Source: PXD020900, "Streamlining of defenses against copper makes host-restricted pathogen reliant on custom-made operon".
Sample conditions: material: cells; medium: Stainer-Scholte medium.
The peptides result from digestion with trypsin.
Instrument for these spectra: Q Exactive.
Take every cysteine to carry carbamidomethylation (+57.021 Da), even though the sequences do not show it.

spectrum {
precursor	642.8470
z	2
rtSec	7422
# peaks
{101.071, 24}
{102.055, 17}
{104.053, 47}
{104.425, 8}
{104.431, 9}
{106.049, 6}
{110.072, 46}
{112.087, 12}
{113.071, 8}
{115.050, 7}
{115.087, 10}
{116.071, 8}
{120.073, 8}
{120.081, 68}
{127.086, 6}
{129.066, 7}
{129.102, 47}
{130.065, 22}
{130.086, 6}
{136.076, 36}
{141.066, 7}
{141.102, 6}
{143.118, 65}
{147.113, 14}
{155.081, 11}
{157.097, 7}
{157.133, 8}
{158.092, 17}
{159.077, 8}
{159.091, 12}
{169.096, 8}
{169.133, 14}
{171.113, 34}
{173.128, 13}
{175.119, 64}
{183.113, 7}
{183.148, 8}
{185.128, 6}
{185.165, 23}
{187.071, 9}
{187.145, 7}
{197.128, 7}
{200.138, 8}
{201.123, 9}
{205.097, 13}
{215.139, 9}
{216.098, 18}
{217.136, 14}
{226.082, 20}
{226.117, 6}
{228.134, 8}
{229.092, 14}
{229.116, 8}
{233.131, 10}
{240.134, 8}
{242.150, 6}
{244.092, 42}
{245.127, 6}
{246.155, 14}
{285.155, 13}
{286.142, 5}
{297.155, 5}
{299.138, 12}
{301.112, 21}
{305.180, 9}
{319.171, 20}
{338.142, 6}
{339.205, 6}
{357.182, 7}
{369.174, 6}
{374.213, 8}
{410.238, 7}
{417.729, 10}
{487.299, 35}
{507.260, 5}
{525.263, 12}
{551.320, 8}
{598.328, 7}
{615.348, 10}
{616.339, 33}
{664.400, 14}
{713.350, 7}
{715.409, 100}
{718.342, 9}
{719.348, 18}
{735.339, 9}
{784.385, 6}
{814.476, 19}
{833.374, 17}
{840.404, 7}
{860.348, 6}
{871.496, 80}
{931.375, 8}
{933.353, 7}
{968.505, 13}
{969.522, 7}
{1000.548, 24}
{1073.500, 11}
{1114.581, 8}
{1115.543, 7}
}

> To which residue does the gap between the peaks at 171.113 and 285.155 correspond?
Delta = 114.042; match: asparagine (N) (residue mass 114.043).

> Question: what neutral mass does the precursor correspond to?
1283.679 Da, which is the difference m/z − 1.00728 multiplied by 2.

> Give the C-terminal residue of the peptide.
R = arginine.

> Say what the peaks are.
715.409: y6 | 871.496: y8 | 143.118: a2 | 175.119: y1 | 487.299: y4 | 171.113: b2 | 616.339: y5 | 1000.548: y9 | 101.071: immonium Q | 301.112: internal-NEG | 814.476: y7 | 102.055: immonium E | 158.092: y1-NH3 | 246.155: y2 | 285.155: b3 | 112.087: immonium R-NH3 | 374.213: y3 | 1114.581: y10 | 598.328: y5-H2O | 286.142: internal-EGV

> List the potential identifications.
{"GLNEGVVELQAR": 0.99}

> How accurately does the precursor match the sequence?
A theoretical m/z of 642.8490 puts the error at -3.0 ppm.

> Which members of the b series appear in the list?
b2 and b3.